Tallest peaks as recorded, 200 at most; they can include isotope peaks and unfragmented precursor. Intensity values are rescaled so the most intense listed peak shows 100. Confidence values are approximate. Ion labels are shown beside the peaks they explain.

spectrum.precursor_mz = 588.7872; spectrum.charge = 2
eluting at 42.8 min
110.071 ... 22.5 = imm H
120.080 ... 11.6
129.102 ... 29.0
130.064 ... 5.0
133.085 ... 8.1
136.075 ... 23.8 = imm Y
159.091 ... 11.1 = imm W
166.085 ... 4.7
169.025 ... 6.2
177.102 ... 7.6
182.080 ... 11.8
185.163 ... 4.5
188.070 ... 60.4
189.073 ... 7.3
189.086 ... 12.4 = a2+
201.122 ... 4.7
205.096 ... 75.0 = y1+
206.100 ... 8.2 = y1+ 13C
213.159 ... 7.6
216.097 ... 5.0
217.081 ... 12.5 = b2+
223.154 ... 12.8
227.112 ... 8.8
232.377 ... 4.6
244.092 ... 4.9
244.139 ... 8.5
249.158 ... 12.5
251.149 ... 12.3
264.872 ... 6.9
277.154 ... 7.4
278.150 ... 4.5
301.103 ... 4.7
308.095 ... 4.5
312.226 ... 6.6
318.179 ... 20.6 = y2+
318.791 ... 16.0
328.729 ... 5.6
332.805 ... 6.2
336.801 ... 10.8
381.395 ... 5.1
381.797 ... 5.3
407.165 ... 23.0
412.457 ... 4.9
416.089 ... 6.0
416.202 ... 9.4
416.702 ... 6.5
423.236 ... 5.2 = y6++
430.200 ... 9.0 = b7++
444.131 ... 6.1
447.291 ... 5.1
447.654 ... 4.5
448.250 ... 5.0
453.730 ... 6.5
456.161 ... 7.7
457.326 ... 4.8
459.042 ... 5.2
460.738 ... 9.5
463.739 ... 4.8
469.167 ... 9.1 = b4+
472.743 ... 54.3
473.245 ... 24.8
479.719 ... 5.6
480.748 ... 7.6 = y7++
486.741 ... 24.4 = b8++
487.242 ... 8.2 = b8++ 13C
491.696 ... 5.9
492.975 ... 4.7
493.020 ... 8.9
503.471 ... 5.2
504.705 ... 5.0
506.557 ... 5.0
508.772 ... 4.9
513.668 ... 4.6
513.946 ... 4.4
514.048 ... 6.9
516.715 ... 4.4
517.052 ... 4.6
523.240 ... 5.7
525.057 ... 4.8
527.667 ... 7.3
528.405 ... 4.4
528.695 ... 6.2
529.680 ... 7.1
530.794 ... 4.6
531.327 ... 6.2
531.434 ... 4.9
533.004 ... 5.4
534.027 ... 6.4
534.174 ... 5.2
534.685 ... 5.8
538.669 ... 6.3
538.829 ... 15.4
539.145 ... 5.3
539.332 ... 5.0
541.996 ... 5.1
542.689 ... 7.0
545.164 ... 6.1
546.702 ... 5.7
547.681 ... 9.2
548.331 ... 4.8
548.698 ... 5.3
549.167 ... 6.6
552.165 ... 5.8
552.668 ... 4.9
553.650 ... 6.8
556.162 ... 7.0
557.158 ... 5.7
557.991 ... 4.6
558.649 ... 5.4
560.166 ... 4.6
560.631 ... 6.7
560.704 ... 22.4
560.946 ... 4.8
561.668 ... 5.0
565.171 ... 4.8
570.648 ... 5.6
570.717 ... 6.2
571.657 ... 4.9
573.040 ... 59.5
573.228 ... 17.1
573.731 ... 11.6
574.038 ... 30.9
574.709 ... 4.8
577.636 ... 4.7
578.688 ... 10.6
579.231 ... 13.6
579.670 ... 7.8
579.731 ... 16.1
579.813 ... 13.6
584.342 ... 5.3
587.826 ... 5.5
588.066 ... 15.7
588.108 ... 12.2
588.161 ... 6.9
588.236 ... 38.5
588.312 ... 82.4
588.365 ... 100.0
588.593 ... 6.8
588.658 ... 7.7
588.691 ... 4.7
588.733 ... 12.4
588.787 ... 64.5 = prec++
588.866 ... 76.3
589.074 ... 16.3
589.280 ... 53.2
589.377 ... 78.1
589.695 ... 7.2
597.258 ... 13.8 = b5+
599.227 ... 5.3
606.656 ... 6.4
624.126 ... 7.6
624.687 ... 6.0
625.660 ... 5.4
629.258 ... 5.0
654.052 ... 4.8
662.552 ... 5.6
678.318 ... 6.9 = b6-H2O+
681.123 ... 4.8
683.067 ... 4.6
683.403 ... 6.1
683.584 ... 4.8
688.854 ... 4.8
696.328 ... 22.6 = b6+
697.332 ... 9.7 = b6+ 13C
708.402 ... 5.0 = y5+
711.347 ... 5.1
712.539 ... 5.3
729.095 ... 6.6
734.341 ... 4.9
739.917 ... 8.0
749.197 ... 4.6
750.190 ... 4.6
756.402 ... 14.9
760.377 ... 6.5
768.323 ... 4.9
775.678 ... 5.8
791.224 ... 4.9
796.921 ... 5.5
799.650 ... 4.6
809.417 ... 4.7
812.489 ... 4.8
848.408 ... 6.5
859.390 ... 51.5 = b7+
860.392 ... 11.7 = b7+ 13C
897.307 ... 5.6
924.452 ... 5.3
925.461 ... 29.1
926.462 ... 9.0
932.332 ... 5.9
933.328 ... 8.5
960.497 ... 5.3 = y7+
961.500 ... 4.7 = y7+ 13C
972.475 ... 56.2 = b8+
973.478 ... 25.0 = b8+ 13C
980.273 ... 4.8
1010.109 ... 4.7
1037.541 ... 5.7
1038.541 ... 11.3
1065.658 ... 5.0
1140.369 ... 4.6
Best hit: SEDHKVYIW (99%)
Calculated mass: 1175.5611 Da; Precursor error: -1.1 ppm; Intensity explained: 22%; Bonds covered: 7 of 8; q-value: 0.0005; Protein: WD repeat-containing protein 26 (WDR26, Q9H7D7); Precursor neutral mass: 1175.560 Da

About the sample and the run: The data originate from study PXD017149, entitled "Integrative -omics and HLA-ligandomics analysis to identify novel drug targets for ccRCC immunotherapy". The analysed material came from Homo sapiens. Experimental condition: material: tumor tissue; clinical group: clear cell renal cell carcinoma; extract: HLA class I peptides (W6/32 immunoprecipitation). Which protease was used? None; the peptides were measured undigested. Precursors were fragmented using HCD; instrument: LTQ Orbitrap.